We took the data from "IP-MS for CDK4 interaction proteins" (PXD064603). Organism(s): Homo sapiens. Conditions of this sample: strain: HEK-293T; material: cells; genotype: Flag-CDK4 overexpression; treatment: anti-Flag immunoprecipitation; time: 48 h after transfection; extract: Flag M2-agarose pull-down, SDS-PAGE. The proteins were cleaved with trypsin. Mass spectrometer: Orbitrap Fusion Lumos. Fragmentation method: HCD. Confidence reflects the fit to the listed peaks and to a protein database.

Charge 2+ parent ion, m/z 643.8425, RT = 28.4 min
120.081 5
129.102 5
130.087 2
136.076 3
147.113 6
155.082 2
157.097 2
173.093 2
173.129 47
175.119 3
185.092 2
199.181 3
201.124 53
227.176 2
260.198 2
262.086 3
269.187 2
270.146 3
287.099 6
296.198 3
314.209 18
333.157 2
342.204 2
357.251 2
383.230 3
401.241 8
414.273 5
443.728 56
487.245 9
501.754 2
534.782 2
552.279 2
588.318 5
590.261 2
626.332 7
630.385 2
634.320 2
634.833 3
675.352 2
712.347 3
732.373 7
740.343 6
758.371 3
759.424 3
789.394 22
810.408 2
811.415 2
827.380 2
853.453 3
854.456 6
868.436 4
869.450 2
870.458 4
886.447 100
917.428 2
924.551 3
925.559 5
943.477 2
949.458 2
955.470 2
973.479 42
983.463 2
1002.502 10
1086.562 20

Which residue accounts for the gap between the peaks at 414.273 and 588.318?
The gap is 174.045, which matches cysteine (C) with propionamide, residue mass 174.046.

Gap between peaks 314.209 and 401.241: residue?
A difference of 87.032 is observed; it matches serine (S), residue mass 87.032.

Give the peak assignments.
[(147.11, "y1 +K"), (260.20, "y2 +I"), (357.25, "y3 +P"), (414.27, "y4 +G"), (588.32, "y5 +C(+71.04)"), (675.35, "y6 +S"), (732.37, "y7 +G"), (789.39, "y8 +G"), (886.45, "y9 +P"), (443.73, "y9++"), (973.48, "y10 +S"), (487.25, "y10++"), (1086.56, "y11 +L"), (201.12, "b2 +SI"), (314.21, "b3 +L"), (401.24, "b4 +S"), (129.10, "y1-H2O"), (130.09, "y1-NH3"), (868.44, "y9-H2O"), (955.47, "y10-H2O"), (534.78, "y11-H2O++"), (296.20, "b3-H2O"), (383.23, "b4-H2O"), (173.13, "a2"), (155.08, "int. PG"), (157.10, "int. SP-CO"), (185.09, "int. SP"), (199.18, "int. IL-CO"), (227.18, "int. IL"), (262.09, "int. SC(+71.04)")]

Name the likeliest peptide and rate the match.
SILSPGGSC(+71.04)GPIK (confidence 0.90)